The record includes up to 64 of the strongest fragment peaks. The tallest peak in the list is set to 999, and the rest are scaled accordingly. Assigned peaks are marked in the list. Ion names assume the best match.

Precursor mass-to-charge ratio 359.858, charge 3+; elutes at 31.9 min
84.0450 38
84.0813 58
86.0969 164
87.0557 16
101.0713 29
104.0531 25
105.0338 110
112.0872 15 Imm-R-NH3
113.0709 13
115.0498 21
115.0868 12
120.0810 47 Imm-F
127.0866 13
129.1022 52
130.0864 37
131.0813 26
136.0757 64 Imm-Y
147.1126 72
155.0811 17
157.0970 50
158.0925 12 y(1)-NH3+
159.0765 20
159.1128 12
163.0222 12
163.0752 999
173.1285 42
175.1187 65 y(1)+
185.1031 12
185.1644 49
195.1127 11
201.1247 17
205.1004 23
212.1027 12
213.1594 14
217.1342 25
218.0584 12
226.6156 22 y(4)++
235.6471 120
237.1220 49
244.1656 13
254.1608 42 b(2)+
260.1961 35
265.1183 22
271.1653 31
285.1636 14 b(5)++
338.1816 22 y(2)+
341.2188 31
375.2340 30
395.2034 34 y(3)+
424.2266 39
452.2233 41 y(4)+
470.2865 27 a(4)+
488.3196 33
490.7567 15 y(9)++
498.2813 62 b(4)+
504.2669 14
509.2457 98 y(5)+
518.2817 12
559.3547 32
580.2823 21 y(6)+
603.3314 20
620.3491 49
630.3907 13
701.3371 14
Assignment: PRPFAGGGYR (confidence 99%)
Elemental formula: C49H72N16O12 | Calculated mass: 1076.5516 Da | Share of listed intensity explained: 19% | Bond coverage: 8 of 9 | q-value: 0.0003 | Source protein: NSFL1 cofactor p47 (Nsfl1c, Q9CZ44) | Organism: Mus musculus | Residues the ladder does not order: P3-F4

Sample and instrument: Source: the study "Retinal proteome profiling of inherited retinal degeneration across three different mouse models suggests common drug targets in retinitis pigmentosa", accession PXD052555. organism=Mus musculus. The sample: material: retina; genotype: Pde6b rd10 homozygous; health: retinitis pigmentosa model; time: postnatal day 38; setting: dark rearing to postnatal day 28, then cyclic light rearing for 9 days; sex: female. Digestion was done with trypsin. Peptides were fragmented with HCD and the spectra were recorded on Q Exactive.